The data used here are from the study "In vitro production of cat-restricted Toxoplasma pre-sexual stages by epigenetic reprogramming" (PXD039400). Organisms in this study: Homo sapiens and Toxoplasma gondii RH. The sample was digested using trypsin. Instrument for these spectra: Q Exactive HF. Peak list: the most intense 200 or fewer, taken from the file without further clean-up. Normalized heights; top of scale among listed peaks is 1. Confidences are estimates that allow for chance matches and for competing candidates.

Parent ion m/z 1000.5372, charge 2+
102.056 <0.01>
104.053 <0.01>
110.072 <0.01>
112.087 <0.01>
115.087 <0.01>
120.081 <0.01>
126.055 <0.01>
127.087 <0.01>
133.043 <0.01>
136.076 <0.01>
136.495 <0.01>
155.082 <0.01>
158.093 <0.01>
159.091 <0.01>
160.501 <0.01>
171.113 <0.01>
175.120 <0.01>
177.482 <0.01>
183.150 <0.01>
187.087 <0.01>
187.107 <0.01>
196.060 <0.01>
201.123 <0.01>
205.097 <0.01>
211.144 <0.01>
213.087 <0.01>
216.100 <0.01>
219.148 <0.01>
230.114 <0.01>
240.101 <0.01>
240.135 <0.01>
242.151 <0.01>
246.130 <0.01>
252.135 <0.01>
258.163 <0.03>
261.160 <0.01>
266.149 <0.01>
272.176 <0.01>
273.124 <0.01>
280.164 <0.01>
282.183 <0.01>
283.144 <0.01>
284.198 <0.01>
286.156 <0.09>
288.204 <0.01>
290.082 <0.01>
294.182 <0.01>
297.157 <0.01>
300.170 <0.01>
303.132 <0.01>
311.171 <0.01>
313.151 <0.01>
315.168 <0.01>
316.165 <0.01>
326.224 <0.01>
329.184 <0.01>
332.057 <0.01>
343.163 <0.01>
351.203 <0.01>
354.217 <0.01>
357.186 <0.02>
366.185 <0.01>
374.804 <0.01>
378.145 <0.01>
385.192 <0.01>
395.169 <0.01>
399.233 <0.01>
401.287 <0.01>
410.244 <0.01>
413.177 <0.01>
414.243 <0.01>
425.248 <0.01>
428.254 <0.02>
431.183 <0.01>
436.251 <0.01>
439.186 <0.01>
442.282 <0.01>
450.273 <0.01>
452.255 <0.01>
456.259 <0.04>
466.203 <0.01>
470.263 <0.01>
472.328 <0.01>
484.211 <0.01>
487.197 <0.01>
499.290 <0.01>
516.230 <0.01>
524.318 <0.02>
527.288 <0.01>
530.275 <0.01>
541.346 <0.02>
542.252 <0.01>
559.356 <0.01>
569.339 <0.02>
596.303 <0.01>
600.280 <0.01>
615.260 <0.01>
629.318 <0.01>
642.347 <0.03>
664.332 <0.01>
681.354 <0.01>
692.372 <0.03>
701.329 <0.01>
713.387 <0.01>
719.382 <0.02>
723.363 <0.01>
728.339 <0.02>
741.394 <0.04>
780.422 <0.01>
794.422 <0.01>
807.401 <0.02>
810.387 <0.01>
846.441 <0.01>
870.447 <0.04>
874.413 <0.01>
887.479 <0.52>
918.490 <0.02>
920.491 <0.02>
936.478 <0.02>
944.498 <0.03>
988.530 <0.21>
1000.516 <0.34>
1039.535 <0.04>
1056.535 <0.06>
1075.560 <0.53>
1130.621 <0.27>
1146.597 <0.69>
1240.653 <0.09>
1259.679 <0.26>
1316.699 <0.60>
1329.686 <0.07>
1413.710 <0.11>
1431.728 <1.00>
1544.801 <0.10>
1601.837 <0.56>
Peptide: VWIGLN[Deamidated]GLASTPAC[Carbamidomethyl]SAIIR
Probability correct: 99%
Modifications: deamidation on N6 and carbamidomethylation on C14
Chemical formula: C89H146N24O26S
Matched intensity: 76%
Bond coverage: 16 of 18
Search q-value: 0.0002
Species: Toxoplasma gondii
Neutral mass: 1999.060 Da
Peak assignments: 112.09 -> imm. R-NH3; 133.04 -> imm. C(cam); 158.09 -> y1-NH3; 159.09 -> imm. W; 171.11 -> IG internal; 175.12 -> y1; 242.15 -> GLA internal; 258.16 -> a2; 272.18 -> WI-CO internal; 284.20 -> IGL internal; 286.16 -> b2; 288.20 -> y2; 300.17 -> WI internal; 329.18 -> GLAS internal; 343.16 -> GLN[Deamidated]G internal; 401.29 -> y3; 456.26 -> b4; 472.33 -> y4; 487.20 -> PAC[Carbamidomethyl]SA internal; 541.35 -> y5-H2O; 559.36 -> y5; 569.34 -> b5; 600.28 -> PAC[Carbamidomethyl]SAI internal; 719.38 -> y6; 741.39 -> b7; 870.45 -> y8-NH3; 887.48 -> y8; 988.53 -> y9; 1075.56 -> y10; 1146.60 -> y11; 1259.68 -> y12; 1316.70 -> y13; 1413.71 -> y14-H2O; 1431.73 -> y14; 1544.80 -> y15; 1601.84 -> y16